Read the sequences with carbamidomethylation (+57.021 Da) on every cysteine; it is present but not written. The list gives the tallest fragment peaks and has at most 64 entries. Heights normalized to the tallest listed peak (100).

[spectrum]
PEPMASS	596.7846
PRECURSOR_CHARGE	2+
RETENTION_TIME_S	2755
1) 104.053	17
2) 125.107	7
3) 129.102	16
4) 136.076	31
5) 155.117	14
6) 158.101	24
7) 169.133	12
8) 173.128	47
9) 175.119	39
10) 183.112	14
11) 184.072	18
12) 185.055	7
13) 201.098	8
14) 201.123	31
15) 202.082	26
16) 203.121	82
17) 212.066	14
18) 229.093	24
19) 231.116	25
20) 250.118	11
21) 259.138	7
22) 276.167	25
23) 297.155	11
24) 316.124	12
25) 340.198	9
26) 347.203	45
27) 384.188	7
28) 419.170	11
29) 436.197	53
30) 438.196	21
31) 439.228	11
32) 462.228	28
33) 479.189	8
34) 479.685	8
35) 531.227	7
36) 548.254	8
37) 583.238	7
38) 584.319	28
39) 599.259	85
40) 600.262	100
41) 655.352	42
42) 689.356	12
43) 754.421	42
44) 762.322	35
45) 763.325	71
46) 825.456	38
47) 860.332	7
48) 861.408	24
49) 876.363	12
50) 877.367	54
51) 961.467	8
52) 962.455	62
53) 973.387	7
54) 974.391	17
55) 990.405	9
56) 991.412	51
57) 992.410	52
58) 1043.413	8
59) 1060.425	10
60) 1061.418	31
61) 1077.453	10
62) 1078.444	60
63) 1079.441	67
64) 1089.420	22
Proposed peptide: MVTGDNIN[+0.9840]TAR 98%
Modifications: deamidation on N8
Precursor error: -0.6 ppm
Intensity explained: 19%
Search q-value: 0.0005
Precursor neutral mass: 1191.555 Da
Residues the ladder does not order: M1-V2, G4-D5, N6-I7, T9-A10
Ion assignments:
y1	175.119
y3	347.203
y4	462.228
y6	689.356
y8	861.408
y9	962.455
b2	231.116
a2	203.121
Imm-M	104.053

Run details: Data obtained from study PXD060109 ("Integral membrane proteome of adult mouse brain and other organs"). Biological source: Mus musculus. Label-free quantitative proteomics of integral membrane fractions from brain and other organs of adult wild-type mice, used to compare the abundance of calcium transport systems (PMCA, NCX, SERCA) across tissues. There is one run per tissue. Conditions of this sample: genotype: wild type; material: forebrain; extract: integral membrane fraction (carbonate-extracted); time: adult. Protein cleavage by trypsin.